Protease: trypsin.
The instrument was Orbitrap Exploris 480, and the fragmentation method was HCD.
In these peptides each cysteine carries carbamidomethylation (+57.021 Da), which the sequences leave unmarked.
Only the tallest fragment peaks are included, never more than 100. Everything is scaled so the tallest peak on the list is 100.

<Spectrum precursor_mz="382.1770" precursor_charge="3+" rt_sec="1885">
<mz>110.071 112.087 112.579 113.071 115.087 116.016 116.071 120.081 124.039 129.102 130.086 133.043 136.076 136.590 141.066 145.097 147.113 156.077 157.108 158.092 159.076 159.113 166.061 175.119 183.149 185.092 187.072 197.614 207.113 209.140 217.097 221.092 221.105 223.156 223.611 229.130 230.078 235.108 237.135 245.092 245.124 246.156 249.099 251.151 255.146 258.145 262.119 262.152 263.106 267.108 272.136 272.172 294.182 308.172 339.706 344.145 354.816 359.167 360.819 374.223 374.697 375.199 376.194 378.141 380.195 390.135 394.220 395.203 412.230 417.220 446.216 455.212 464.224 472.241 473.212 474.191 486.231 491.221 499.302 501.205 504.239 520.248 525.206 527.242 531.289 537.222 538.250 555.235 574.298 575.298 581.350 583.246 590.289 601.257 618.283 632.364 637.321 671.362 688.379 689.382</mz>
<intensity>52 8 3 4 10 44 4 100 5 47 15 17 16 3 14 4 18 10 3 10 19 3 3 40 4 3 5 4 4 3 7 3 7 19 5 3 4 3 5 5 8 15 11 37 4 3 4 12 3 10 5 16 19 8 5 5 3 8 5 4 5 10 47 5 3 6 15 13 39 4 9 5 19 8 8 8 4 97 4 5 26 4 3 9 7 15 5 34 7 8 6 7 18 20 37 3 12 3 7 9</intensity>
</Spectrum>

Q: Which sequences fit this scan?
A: HLGSCVDNSR (99%)

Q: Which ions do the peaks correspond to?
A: 110.071: imm H | 112.087: imm R-NH3 | 133.043: imm C(cam) | 157.108: y1-H2O | 158.092: y1-NH3 | 175.119: y1 | 223.156: a2 | 245.124: y2-NH3 | 251.151: b2 | 258.145: int(LGS) | 262.152: y2 | 308.172: b3 | 359.167: y3-NH3 | 376.194: y3 | 395.203: b4 | 473.212: y4-H2O | 474.191: y4-NH3 | 491.221: y4 | 527.242: a5 | 537.222: b5-H2O | 555.235: b5 | 590.289: y5

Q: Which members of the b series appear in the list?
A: b2, b3, b4 and b5.

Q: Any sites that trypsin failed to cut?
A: No, none.

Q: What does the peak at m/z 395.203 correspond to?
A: At m/z 395.203 the ion is b4, which denotes the first 4 residues (HLGS), charge 1+.

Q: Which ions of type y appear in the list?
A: y1, y2, y3, y4 and y5.